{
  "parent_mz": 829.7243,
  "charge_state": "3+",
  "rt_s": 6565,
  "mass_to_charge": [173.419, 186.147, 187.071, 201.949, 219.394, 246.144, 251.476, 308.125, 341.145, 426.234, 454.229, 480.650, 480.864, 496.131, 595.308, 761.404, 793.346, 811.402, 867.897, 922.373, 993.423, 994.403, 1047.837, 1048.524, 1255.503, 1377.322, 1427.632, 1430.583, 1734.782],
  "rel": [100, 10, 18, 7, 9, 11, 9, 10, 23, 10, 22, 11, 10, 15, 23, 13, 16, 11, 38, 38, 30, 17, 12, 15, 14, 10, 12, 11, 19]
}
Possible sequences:
1. DAIPENLPPLTADFAEDK[Formyl]DVC[Carboxymethyl]K | 0.40
2. something unlisted | 0.60
Observed mass: 2486.151 Da
Peak assignments: 187.071 (b2), 308.125 (y2), 341.145 (PEN internal), 454.229 (IPEN internal), 595.308 (PPLTAD internal), 793.346 (y6), 867.897 (y15++), 922.373 (y7), 993.423 (y8), 1255.503 (y10), 1734.782 (y15)

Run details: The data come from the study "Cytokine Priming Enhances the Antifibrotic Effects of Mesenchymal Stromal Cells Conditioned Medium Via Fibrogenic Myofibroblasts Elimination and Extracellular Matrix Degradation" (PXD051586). The sample under study is from Homo sapiens. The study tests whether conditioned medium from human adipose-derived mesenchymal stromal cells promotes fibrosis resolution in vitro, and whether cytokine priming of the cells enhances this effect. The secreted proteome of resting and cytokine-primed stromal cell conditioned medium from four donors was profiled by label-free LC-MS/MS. Conditions of this sample: strain: adipose-derived mesenchymal stromal cells; material: conditioned medium; treatment: none (resting); extract: proteins retained on 3 kDa filter. Protein digestion was performed with trypsin. Instrument for these spectra: Orbitrap Fusion.